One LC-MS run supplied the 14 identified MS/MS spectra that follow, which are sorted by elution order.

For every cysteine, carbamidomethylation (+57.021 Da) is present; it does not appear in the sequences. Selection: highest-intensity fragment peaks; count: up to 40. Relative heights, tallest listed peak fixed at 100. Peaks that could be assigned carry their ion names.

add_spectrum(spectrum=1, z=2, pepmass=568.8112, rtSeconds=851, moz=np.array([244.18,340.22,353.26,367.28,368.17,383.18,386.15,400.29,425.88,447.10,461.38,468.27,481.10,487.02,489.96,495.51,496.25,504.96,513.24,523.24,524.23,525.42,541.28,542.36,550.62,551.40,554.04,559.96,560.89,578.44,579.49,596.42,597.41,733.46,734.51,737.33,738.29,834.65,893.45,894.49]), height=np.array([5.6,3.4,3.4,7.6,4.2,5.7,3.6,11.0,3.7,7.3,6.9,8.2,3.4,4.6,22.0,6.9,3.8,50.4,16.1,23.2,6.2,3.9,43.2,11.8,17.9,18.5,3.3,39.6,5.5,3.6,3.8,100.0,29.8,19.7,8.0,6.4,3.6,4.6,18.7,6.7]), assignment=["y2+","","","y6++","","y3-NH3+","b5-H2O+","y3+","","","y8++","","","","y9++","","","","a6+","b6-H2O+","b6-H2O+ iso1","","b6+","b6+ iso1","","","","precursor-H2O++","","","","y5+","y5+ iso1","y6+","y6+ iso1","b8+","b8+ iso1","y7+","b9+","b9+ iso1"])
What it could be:
1) SAGSTHPVRPK (confidence 99%)
Molecular formula: C48H81N17O15 | Calculated monoisotopic mass: 1135.6098 Da | Precursor mass error: -1.7 ppm | Intensity explained: 72% | Stretches of unproven order: S1-A2, P7-V8, P10-K11

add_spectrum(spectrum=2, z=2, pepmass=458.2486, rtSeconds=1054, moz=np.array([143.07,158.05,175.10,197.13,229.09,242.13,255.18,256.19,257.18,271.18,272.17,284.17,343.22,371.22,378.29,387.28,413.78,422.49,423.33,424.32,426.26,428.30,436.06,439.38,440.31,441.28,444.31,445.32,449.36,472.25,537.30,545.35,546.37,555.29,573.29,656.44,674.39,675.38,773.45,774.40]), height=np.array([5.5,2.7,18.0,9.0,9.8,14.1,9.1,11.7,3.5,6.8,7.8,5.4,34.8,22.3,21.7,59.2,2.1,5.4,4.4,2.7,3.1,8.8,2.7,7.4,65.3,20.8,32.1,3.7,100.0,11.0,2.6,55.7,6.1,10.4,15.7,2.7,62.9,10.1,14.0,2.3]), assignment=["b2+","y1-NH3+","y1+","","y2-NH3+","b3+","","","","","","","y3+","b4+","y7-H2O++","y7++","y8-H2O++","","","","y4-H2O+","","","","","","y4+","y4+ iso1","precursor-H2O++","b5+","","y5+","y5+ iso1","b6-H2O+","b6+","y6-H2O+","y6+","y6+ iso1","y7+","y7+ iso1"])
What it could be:
1) AAVETTPAR (confidence 99%)
Molecular formula: C38H66N12O14 | Calculated monoisotopic mass: 914.4821 Da | Precursor mass error: +0.5 ppm | Intensity explained: 75% | From protein: Murein polymerase (ponA2, A0A5R1Z6W3) | Stretches of unproven order: P7-A8

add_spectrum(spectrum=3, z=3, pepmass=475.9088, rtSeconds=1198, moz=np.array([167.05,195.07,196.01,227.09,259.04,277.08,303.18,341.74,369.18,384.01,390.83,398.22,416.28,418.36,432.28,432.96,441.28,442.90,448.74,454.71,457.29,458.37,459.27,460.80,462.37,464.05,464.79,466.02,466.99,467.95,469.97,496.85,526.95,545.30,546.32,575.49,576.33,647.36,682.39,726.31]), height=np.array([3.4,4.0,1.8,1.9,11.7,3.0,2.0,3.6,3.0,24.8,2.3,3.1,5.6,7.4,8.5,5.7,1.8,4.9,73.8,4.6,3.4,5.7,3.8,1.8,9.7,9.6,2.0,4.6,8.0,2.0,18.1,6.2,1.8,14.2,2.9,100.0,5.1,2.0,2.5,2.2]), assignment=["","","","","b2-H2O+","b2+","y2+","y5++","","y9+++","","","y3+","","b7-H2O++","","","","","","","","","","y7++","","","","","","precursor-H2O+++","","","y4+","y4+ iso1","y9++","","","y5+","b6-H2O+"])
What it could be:
1) EM(+15.99)PEKLHELQR (confidence 99%)
Molecular formula: C60H100N18O20S | Calculated monoisotopic mass: 1424.7082 Da | Precursor mass error: -2.5 ppm | Intensity explained: 55% | From protein: Arylsulfatase AtsD (atsD, A0A2I7W4C5) | Stretches of unproven order: E1-M2, P3-E4, K5-L6, Q10-R11

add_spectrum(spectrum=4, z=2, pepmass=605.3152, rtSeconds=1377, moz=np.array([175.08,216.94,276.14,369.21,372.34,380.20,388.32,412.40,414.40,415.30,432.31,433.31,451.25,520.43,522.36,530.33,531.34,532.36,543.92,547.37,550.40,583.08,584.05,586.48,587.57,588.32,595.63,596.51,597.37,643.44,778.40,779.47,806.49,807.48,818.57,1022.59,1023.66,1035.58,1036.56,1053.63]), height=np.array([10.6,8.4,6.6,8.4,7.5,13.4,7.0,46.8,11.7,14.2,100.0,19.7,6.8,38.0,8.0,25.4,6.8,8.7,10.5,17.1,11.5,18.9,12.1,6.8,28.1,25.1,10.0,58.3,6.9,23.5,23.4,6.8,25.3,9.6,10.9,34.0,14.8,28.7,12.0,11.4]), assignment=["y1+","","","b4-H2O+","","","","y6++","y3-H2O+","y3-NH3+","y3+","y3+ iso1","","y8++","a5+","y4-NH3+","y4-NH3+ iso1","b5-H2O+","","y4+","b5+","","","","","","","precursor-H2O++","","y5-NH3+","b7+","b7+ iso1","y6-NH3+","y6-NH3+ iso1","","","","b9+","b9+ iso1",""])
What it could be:
1) AVSEYIDTRR (confidence 99%)
Molecular formula: C51H84N16O18 | Calculated monoisotopic mass: 1208.6149 Da | Precursor mass error: +0.7 ppm | Intensity explained: 68% | From protein: UPF0603 protein Rv2345 (Rv2345, P9WFJ5) | Stretches of unproven order: A1-V2, S3-E4, T8-R9

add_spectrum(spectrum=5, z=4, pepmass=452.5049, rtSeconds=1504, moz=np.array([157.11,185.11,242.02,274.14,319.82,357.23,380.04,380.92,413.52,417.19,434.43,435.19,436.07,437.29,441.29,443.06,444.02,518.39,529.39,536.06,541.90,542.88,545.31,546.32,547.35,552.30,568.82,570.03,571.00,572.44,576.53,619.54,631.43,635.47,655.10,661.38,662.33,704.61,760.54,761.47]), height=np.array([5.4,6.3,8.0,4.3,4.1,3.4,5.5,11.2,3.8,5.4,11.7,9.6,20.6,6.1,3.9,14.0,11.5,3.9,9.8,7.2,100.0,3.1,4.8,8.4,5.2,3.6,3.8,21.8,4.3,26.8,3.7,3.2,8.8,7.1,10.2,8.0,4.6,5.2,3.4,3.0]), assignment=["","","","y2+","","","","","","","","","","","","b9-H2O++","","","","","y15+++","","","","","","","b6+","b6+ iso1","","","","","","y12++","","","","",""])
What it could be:
1) AITNVAVPHHEPPGIVR (confidence 99%)
Molecular formula: C81H131N25O22 | Calculated monoisotopic mass: 1805.9901 Da | Precursor mass error: +0.2 ppm | Intensity explained: 39% | Stretches of unproven order: A1-I2, T3-V5, V7-I15, V16-R17

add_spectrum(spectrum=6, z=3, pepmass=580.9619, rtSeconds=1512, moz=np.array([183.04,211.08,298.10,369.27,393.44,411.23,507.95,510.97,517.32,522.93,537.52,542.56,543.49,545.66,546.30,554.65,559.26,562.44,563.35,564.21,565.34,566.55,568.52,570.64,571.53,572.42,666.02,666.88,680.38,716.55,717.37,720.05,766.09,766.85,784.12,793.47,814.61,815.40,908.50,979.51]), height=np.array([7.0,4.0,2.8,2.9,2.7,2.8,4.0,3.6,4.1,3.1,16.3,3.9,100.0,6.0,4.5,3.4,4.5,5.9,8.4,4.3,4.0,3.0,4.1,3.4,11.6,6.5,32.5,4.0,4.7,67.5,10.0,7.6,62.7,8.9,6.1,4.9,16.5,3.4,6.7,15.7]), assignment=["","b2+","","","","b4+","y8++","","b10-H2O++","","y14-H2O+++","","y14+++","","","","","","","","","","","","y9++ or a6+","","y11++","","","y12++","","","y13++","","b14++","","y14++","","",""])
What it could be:
1) LPVTGMQPVQEDRDR (confidence 99%)
Molecular formula: C72H121N23O25S | Calculated monoisotopic mass: 1739.8625 Da | Precursor mass error: +0.8 ppm | Intensity explained: 69% | From protein: Putative serine esterase Rv1835c (Rv1835c, P9WIQ9) | Stretches of unproven order: G5-Q7, P8-D14

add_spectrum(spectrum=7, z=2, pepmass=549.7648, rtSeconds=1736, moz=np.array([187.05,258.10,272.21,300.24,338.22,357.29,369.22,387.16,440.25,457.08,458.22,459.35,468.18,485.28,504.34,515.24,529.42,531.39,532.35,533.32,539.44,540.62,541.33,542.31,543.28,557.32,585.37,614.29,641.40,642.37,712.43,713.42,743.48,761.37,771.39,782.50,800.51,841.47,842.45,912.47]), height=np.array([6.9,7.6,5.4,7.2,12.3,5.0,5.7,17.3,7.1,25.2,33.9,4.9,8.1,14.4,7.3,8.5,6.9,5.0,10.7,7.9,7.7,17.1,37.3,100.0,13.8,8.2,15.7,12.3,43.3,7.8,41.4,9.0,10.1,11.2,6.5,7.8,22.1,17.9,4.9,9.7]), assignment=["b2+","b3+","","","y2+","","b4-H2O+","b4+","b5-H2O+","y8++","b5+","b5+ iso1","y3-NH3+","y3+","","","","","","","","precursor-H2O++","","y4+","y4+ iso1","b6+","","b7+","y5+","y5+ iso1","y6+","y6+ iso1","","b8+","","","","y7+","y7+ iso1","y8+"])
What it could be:
1) DAAEAVGFYR (confidence 99%)
Molecular formula: C49H71N13O16 | Calculated monoisotopic mass: 1097.5142 Da | Precursor mass error: +0.8 ppm | Intensity explained: 72% | From protein: Hydrophilic compounds import ATP-binding/permease protein BacA (bacA, P9WQI9) | Stretches of unproven order: D1-A2, Y9-R10

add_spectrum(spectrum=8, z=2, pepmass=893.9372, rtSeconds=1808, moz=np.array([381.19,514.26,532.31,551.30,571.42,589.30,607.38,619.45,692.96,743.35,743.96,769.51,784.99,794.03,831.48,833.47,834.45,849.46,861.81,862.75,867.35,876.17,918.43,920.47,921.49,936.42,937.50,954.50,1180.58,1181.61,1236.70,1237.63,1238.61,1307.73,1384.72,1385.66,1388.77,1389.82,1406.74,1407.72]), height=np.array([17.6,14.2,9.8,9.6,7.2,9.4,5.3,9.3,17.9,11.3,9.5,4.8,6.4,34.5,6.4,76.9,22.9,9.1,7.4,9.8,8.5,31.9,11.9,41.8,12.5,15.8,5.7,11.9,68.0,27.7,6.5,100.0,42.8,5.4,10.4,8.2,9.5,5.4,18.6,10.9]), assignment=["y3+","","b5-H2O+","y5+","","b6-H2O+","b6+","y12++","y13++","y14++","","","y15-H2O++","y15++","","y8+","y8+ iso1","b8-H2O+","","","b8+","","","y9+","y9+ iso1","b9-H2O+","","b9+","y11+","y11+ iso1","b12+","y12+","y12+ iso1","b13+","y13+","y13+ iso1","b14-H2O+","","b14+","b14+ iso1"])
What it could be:
1) SITTFGPYSPGQAVSM(+15.99)K (confidence 99%)
Molecular formula: C79H123N19O26S | Calculated monoisotopic mass: 1785.8607 Da | Precursor mass error: -0.5 ppm | Intensity explained: 85% | From protein: Putative isocitrate lyase subunit A (aceAa, O07718) | Stretches of unproven order: S1-I2, P7-Y8, P10-Q12, S15-K17

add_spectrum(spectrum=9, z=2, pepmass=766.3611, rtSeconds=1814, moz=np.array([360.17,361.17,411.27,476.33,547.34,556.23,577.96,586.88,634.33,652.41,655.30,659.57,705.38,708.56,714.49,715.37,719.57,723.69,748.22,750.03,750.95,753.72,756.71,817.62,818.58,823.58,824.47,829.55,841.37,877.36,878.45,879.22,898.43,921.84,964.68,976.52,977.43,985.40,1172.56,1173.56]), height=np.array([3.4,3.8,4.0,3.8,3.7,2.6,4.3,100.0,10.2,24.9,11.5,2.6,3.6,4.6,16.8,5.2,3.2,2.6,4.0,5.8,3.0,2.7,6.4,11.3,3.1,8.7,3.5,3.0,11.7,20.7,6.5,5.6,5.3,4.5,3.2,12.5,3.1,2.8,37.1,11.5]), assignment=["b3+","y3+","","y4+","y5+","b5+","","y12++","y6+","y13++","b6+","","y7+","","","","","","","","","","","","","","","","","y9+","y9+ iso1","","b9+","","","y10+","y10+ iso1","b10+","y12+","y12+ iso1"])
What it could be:
1) DLMPVVDGASADEGR (confidence 99%)
Molecular formula: C62H102N18O25S | Calculated monoisotopic mass: 1530.6984 Da | Precursor mass error: +6.0 ppm | Intensity explained: 69% | Stretches of unproven order: D1-L2, P4-V5, D7-G8, E13-R15

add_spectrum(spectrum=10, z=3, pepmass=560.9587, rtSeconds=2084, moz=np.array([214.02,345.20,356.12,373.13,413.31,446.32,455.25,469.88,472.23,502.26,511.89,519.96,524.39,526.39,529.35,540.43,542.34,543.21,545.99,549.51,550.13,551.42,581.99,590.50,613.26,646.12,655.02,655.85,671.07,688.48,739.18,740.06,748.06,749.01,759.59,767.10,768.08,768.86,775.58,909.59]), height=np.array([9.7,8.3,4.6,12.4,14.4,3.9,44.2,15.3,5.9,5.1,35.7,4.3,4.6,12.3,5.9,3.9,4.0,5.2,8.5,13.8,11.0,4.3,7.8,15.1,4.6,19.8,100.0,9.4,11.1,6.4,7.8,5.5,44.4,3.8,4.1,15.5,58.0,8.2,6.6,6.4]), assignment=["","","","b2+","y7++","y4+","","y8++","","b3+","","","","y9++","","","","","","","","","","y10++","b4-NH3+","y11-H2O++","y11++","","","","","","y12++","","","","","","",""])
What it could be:
1) WWEQLLHNQSALR (confidence 99%)
Molecular formula: C77H113N23O20 | Calculated monoisotopic mass: 1679.8532 Da | Precursor mass error: +0.6 ppm | Intensity explained: 43% | Stretches of unproven order: H7-Q9, S10-R13

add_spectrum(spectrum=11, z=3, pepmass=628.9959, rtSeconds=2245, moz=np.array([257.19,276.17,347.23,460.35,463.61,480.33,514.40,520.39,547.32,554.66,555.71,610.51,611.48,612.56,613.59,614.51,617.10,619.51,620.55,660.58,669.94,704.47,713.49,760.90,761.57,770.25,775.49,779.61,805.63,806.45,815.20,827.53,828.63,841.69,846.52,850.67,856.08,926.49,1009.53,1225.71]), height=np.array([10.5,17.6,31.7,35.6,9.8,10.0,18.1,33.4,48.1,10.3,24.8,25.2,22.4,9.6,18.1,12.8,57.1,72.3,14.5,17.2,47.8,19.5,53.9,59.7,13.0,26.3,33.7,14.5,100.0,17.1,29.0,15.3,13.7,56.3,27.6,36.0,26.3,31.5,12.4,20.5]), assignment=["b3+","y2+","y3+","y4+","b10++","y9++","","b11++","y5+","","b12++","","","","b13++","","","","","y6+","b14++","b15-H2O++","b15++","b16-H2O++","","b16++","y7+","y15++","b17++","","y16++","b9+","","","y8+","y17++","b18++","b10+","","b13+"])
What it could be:
1) NAAADDTPAVLADLSLATR (confidence 99%)
Molecular formula: C79H133N23O30 | Calculated monoisotopic mass: 1883.9589 Da | Precursor mass error: +3.7 ppm | Intensity explained: 69% | From protein: Probable peptidoglycan biosynthesis protein MviN (mviN, P9WJK3) | Stretches of unproven order: N1-A2, D5-A9

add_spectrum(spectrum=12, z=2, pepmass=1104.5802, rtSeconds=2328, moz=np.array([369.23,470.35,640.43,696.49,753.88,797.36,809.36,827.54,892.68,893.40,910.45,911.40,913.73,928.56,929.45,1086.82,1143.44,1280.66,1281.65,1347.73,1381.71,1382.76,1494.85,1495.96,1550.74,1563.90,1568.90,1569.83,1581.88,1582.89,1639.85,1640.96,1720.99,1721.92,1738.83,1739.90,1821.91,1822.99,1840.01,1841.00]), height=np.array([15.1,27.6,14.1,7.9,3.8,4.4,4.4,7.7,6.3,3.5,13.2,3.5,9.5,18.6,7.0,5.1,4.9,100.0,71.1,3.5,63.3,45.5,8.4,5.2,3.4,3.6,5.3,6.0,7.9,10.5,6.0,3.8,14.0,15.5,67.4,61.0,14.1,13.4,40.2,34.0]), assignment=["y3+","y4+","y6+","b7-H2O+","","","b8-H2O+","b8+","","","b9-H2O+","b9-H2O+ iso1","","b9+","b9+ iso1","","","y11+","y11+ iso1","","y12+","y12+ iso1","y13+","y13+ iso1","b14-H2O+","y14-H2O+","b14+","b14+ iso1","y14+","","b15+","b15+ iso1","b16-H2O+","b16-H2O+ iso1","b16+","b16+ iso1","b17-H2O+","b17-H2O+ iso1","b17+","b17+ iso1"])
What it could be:
1) VVAEDLSLTPEDWIAVTPPR (confidence 90%)
Molecular formula: C100H158N24O32 | Calculated monoisotopic mass: 2207.1474 Da | Precursor mass error: -0.7 ppm | Intensity explained: 93% | From protein: Probable arabinosyltransferase B (embB, P9WNL7) | Stretches of unproven order: V1-L6, P10-I14, P18-R20

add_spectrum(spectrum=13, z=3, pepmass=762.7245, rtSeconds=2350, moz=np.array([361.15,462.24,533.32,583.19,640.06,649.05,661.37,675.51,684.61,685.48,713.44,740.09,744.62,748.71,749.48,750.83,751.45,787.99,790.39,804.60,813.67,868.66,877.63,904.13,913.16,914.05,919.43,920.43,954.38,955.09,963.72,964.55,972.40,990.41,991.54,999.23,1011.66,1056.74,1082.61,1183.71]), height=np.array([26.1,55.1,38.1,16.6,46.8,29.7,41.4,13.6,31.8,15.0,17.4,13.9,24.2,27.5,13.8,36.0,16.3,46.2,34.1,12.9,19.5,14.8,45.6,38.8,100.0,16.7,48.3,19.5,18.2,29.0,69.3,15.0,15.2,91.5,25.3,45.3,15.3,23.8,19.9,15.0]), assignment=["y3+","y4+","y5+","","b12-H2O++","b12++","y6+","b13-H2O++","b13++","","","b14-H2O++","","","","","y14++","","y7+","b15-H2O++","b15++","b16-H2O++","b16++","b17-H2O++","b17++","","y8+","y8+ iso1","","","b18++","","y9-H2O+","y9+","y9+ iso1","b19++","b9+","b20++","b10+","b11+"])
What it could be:
1) VDADLDRLLATLAEEQATADR (confidence 99%)
Molecular formula: C95H160N28O37 | Calculated monoisotopic mass: 2285.1499 Da | Precursor mass error: +0.8 ppm | Intensity explained: 78% | From protein: UPF0603 protein Rv2345 (Rv2345, P9WFJ5) | Stretches of unproven order: V1-R7

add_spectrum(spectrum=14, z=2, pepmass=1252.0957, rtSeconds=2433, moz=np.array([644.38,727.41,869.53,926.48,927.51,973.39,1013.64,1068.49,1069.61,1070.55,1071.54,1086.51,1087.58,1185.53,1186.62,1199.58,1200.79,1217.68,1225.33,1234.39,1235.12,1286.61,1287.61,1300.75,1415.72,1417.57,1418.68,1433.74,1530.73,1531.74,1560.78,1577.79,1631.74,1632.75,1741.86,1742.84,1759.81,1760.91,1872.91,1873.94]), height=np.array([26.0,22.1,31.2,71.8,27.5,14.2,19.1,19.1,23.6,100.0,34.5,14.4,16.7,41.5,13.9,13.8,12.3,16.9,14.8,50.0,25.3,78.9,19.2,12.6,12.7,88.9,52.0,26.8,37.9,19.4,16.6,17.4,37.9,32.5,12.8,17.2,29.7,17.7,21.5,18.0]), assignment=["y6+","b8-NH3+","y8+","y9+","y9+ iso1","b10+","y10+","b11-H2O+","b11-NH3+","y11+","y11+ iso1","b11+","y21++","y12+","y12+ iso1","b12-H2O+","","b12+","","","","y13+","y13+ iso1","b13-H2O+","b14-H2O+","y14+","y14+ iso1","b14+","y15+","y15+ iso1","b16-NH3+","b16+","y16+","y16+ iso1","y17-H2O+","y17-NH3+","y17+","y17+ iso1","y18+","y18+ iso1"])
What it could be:
1) GSNAMGLLQTLMTDGSGPQGTDVPR (confidence 99%)
Molecular formula: C102H171N31O38S2 | Calculated monoisotopic mass: 2502.1843 Da | Precursor mass error: -3.0 ppm | Intensity explained: 91% | From protein: Cholesterol oxidase (choD, P9WMV9) | Stretches of unproven order: G1-A4, M5-L7, P18-Q19, G20-R25

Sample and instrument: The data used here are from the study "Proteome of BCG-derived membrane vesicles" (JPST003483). Derived from Mycobacterium tuberculosis variant bovis BCG. The sample: strain: BCG; material: membrane vesicles; extract: SDS-PAGE in-gel tryptic digest. The proteins had been digested by trypsin. Run on LTQ Orbitrap Velos Pro. Expect fragment mass errors of up to 0.5 m/z.